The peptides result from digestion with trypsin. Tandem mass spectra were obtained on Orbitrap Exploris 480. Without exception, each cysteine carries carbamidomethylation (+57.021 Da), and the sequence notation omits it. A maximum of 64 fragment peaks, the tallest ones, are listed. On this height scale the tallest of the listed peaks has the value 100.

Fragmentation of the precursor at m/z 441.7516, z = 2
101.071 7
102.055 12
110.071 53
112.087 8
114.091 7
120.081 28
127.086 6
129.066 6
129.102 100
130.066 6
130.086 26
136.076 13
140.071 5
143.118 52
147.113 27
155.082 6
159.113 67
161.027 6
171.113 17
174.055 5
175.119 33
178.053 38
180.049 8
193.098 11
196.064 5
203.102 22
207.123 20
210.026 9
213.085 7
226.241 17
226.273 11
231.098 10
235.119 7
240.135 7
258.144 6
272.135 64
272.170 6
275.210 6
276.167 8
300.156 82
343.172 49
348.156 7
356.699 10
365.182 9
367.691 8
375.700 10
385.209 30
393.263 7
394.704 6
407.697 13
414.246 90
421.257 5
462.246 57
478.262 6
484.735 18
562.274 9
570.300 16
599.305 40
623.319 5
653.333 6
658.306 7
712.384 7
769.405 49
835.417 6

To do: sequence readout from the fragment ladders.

With a charge of 2+, the precursor at m/z 441.7516 amounts to 881.489 Da as a neutral molecule.

y fragments, read from the C-terminus, starting with one water and one proton (19.018):
y1 175.119: +156.101 = R
y2 276.167: +101.048 = T
y3 462.246: +186.079 = W
y4 599.305: +137.059 = H
y5 712.384: +113.079 = L/I
y6 769.405: +57.021 = G
MH+ exceeds the last y ion by 113.09, corresponding to L/I

b series, read from the N-terminus, starting from a proton (1.007):
b2 171.113: +170.106 = possibly A + V, or G + L/I
b4 421.257: +250.144 = possibly H + L/I
Whole peptide (MH+, less water) minus the last b ion: 443.23 = a gap of unknown composition

Record: peptide IGLHWTR, matched; mass 881.487 Da, calculated. The mass differences alone cannot distinguish L from I.

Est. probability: 99%
Ion assignments: imm. H = 110.071, imm. R-NH3 = 112.087, a2 = 143.118, b2 = 171.113, y1 = 175.119, y2 = 276.167, y4^2+ = 300.156, y5^2+ = 356.699, y6^2+ = 385.209, a4 = 393.263, b4 = 421.257, y3 = 462.246, y4 = 599.305, y5 = 712.384, y6 = 769.405